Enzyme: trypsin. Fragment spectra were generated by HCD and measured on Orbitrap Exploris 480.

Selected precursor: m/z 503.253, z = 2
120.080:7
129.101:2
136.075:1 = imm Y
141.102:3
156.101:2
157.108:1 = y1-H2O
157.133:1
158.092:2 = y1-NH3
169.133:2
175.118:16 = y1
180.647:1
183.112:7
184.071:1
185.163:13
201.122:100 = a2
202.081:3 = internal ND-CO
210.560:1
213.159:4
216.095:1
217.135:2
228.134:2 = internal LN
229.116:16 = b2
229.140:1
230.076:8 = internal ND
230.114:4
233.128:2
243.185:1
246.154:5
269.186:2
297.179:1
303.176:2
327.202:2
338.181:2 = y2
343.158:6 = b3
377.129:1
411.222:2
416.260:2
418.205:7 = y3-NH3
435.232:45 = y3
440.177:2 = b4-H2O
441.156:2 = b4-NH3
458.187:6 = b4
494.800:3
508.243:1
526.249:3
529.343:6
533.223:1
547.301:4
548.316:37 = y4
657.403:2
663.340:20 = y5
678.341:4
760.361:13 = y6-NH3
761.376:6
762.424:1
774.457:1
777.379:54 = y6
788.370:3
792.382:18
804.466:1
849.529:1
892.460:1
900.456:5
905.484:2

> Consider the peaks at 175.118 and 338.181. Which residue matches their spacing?
A residue mass of 163.063, that of tyrosine (Y), matches the observed gap of 163.063.

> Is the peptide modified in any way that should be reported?
Nope.

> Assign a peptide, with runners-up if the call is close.
  DLNDLPYR (99%)